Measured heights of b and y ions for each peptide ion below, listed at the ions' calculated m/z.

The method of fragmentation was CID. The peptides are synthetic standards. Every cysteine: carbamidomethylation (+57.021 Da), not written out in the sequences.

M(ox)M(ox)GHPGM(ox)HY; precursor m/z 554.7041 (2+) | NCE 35
182.0812;0.011 y1,
293.6093;0.013 b5(2+),
295.0781;0.025 b2,
352.0995;0.013 b3,
379.1580;0.008 y6(2+),
395.6377;0.023 b7(2+),
464.1671;0.062 b8(2+),
466.1755;0.010 y3,
481.1864;0.007 y8(2+),
489.1584;0.155 b4,
523.1970;1.000 y4,
586.2112;0.009 b5,
620.2497;0.194 y5,
757.3086;0.025 y6,
814.3301;0.050 y7,
927.3270;0.012 b8

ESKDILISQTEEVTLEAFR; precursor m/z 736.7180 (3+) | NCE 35
217.0819;0.018 b2,
287.1476;0.025 b5(2+),
318.1792;0.034 y5(2+),
322.1874;0.277 y2,
345.1768;0.091 b3,
393.2245;0.492 y3,
400.2316;0.030 b7(2+),
418.2372;0.026 y7(2+),
460.2038;0.120 b4,
482.7585;0.035 y8(2+),
522.2671;0.933 y4,
547.2798;0.120 y9(2+),
558.3008;0.116 b10(2+),
573.2878;0.201 b5,
597.8037;0.182 y10(2+),
622.8221;0.145 b11(2+),
635.3511;0.710 y5,
661.8329;0.279 y11(2+),
686.3719;0.359 b6,
687.3434;0.539 b12(2+),
705.3490;1.000 y12(2+),
787.4014;0.414 b14(2+),
799.4560;0.874 b7,
818.4330;0.323 y14(2+),
835.4672;0.652 y7,
843.9434;0.645 b15(2+),
874.9751;0.209 y15(2+),
886.4880;0.201 b8,
908.4647;0.215 b16(2+),
932.4885;0.067 y16(2+),
943.9833;0.602 b17(2+),
964.5098;0.445 y8,
996.5360;0.291 y17(2+),
1014.5466;0.125 b9,
1040.0520;0.071 y18(2+),
1093.5524;0.168 y9,
1115.5942;0.100 b10,
1194.6001;0.133 y10,
1244.6368;0.047 b11,
1373.6794;0.033 b12,
1409.6907;0.007 y12,
1472.7479;0.014 b13

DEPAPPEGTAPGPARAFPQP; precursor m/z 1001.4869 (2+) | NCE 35
341.1819;0.042 y3,
342.1296;0.010 b3,
413.1667;0.009 b4,
488.2504;0.013 y4,
510.2195;0.004 b5,
519.2800;0.001 y10(2+),
559.2875;0.002 y5,
605.3224;0.001 y12(2+),
607.2722;0.002 b6,
698.3544;0.003 y14(2+),
715.3886;0.012 y6,
722.3468;0.004 b15(2+),
736.3148;0.015 b7,
746.8808;0.012 y15(2+),
786.4257;0.051 y7,
793.3363;0.007 b8,
795.4072;1.000 y16(2+),
831.3995;0.029 b17(2+),
879.4521;0.460 y18(2+),
879.9259;0.460 b18(2+),
883.4785;0.013 y8,
894.3840;0.040 b9,
940.4999;0.013 y9,
943.9552;0.439 b19(2+),
943.9734;0.439 y19(2+),
965.4211;0.126 b10,
1037.5527;0.227 y10,
1062.4739;0.004 b11,
1108.5898;0.050 y11,
1119.4952;0.004 b12,
1209.6375;0.014 y12,
1216.5481;0.001 b13,
1266.6589;0.047 y13,
1287.5852;0.006 b14,
1395.7015;0.002 y14,
1443.6863;0.009 b15,
1492.7543;0.021 y15,
1514.7234;0.024 b16,
1589.8070;0.049 y16,
1660.8442;0.003 y17,
1661.7919;0.153 b17,
1757.8970;0.001 y18,
1758.8446;0.002 b18,
1886.9032;0.001 b19,
1886.9396;0.001 y19

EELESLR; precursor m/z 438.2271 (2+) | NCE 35
175.1190;0.101 y1,
259.0925;0.053 b2,
288.2030;0.257 y2,
309.1845;0.282 y5(2+),
372.1765;0.046 b3,
375.2350;1.000 y3,
501.2191;0.075 b4,
504.2776;0.323 y4,
588.2512;0.033 b5,
617.3617;0.156 y5,
701.3352;0.036 b6,
746.4043;0.201 y6

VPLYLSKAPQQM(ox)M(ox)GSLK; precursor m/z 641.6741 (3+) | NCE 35
197.1284;0.033 b2,
260.1969;0.005 y2,
310.2125;0.047 b3,
347.2289;0.002 y3,
349.6642;0.001 y6(2+),
401.2471;0.004 b7(2+),
404.2504;0.007 y4,
413.6935;0.005 y7(2+),
436.7657;0.005 b8(2+),
473.2758;0.068 b4,
477.7228;0.008 y8(2+),
485.2920;0.006 b9(2+),
549.3213;0.017 b10(2+),
551.2858;0.011 y5,
561.7678;0.061 y10(2+),
586.3599;0.062 b5,
613.3506;0.017 b11(2+),
625.8152;0.104 y11(2+),
669.3312;0.413 y12(2+),
673.3920;0.013 b6,
686.8683;0.004 b12(2+),
698.3212;0.020 y6,
725.8733;0.741 y13(2+),
760.3860;0.002 b13(2+),
801.4869;0.024 b7,
807.4049;1.000 y14(2+),
826.3798;0.026 y7,
832.4128;0.146 b15(2+),
863.9470;0.826 y15(2+),
872.5240;0.039 b8,
888.9548;0.017 b16(2+),
912.4733;0.126 y16(2+),
954.4383;0.004 y8,
969.5768;0.002 b9,
1051.4911;0.062 y9,
1097.6354;0.003 b10,
1122.5282;0.034 y10,
1225.6940;0.001 b11,
1250.6232;0.001 y11,
1337.6552;0.001 y12,
1372.7294;0.001 b12,
1450.7393;0.001 y13

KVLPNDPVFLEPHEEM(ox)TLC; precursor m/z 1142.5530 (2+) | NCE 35
341.2547;0.029 b3,
393.1802;0.008 y3,
438.3075;0.014 b4,
540.2156;0.017 y4,
552.3504;0.016 b5,
562.3292;0.003 b10(2+),
581.2312;0.003 y9(2+),
667.3774;0.846 b6,
669.2582;0.023 y5,
675.3768;0.003 b12(2+),
711.3074;0.011 y11(2+),
743.9062;0.009 b13(2+),
760.8416;0.007 y12(2+),
764.4301;0.011 b7,
798.3008;0.023 y6,
808.4276;0.056 b14(2+),
809.3680;0.022 y13(2+),
863.4985;0.164 b8,
866.8815;0.013 y14(2+),
872.9489;0.090 b15(2+),
923.9030;0.018 y15(2+),
935.3597;0.076 y7,
946.4666;0.140 b16(2+),
972.4293;0.156 y16(2+),
996.9904;0.237 b17(2+),
1010.5670;0.105 b9,
1028.9713;0.196 y17(2+),
1032.4125;1.000 y8,
1053.5325;0.417 b18(2+),
1078.5056;0.086 y18(2+),
1123.6510;0.254 b10,
1161.4551;0.113 y9,
1252.6936;0.850 b11,
1274.5392;0.118 y10,
1349.7463;0.017 b12,
1421.6075;0.230 y11,
1486.8053;0.102 b13,
1520.6760;0.023 y12,
1615.8479;0.096 b14,
1617.7288;0.924 y13,
1732.7557;0.033 y14,
1744.8905;0.051 b15,
1846.7986;0.008 y15,
1891.9259;0.003 b16,
1943.8513;0.157 y16,
1992.9735;0.002 b17

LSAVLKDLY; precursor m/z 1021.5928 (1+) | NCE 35
295.1652;0.002 y2,
371.2289;0.052 b4,
410.1922;0.003 y3,
484.3130;0.097 b5,
538.2871;0.126 y4,
612.4079;0.064 b6,
651.3712;0.132 y5,
727.4349;0.377 b7,
750.4396;0.037 y6,
821.4767;0.035 y7,
840.5189;1.000 b8,
908.5088;0.007 y8

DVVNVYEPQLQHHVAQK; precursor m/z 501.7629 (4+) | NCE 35
147.1128;0.004 y1,
194.7835;0.003 y5(3+),
215.1026;0.466 b2,
223.1421;0.008 y4(2+),
240.4698;0.003 y6(3+),
275.1714;0.003 y2,
283.1559;0.001 y7(3+),
291.6715;0.003 y5(2+),
314.1711;0.137 b3,
346.2085;0.010 y3,
360.2010;0.007 y6(2+),
363.5368;0.002 y9(3+),
395.8878;0.166 y10(3+),
428.2140;0.043 b4,
438.9019;0.011 y11(3+),
445.2769;0.039 y4,
493.2564;0.849 y12(3+),
520.5916;0.009 b13(3+),
526.2792;0.233 y13(3+),
527.2824;0.116 b5,
544.8016;0.016 y9(2+),
553.6144;0.006 b14(3+),
577.2934;0.004 b15(3+),
582.3358;0.053 y5,
593.3280;0.224 y10(2+),
597.3163;0.014 y15(3+),
619.9796;0.013 b16(3+),
630.3391;0.027 y16(3+),
657.8493;0.185 y11(2+),
690.3457;0.018 b6,
719.3947;0.003 y6,
739.3810;1.000 y12(2+),
788.9152;0.422 y13(2+),
819.3883;0.015 b7,
845.9366;0.062 y14(2+),
847.4533;0.013 y7,
865.4365;0.006 b15(2+),
916.4411;0.001 b8,
929.4658;0.001 b16(2+),
945.0051;0.001 y16(2+),
960.5374;0.001 y8,
1044.4996;0.002 b9,
1285.6423;0.001 b11

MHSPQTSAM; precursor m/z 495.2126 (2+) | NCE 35
150.0583;0.274 y1,
221.0954;0.255 y2,
227.0994;0.009 b4(2+),
269.1067;0.057 b2,
308.1275;0.151 y3,
356.1387;0.102 b3,
385.1685;0.069 b7(2+),
409.1751;0.233 y4,
420.6871;0.742 b8(2+),
429.6924;0.172 y8(2+),
453.1915;0.045 b4,
537.2337;0.009 y5,
581.2501;0.313 b5,
634.2865;0.059 y6,
682.2977;0.224 b6,
721.3185;0.113 y7,
769.3298;0.335 b7,
840.3669;1.000 b8,
858.3774;0.022 y8